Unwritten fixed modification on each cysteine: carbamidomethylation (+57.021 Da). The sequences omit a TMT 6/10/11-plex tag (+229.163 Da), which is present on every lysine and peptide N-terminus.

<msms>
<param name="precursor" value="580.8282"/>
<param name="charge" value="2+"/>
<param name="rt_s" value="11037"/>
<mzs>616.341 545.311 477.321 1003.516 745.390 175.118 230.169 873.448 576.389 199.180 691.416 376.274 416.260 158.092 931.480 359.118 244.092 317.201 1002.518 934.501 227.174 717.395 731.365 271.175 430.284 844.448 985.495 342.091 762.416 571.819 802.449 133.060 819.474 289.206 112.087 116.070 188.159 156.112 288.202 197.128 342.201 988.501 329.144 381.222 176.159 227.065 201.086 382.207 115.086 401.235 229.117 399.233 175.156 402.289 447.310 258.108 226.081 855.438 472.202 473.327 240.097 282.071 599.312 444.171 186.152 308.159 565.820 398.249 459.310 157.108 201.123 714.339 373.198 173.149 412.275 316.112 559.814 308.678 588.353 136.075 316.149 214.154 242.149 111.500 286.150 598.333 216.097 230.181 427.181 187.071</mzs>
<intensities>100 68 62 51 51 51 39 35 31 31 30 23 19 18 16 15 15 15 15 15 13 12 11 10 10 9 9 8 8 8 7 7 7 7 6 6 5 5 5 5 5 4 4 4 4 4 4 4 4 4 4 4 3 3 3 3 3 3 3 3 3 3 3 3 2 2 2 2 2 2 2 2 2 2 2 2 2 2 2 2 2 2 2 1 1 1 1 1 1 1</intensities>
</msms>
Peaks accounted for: y1 +R (175.118), y2 +I (288.202), y3 +Q (416.260), y6 +DAE (731.365), y7 +L (844.448), b1 +S (317.201), b2 +L (430.284), b3 +D (545.311), b5 +AE (745.390), b6 +Q (873.448), y1-H2O (157.108), y1-NH3 (158.092), y2-NH3 (271.175), y3-H2O (398.249), y3-NH3 (399.233), y5-NH3 (599.312), y6-NH3 (714.339), b2-H2O (412.275), b4-H2O (598.333), b6-H2O (855.438), a1 (289.206), a2 (402.289), a5 (717.395), p-H2O++ (571.819), internal DA (187.071), internal AE (201.086), internal LD-CO (201.123), internal QI-CO (214.154), internal LD (229.117), internal EQ-H2O (240.097), internal QI (242.149), internal EQ (258.108), internal DAE (316.112), internal AEQ (329.144), internal DAEQ (444.171), Imm-R-NH3 (112.087), tag ion (230.169)
Putative peptide: SLDAEQIR
P(correct): 99%
Theoretical neutral mass: 1159.6400 Da
Matched intensity: 43%
Residues whose order the peaks leave open: A4-E5

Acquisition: Organism(s): Chlamydomonas reinhardtii. Protease: trypsin. Acquired with HCD fragmentation.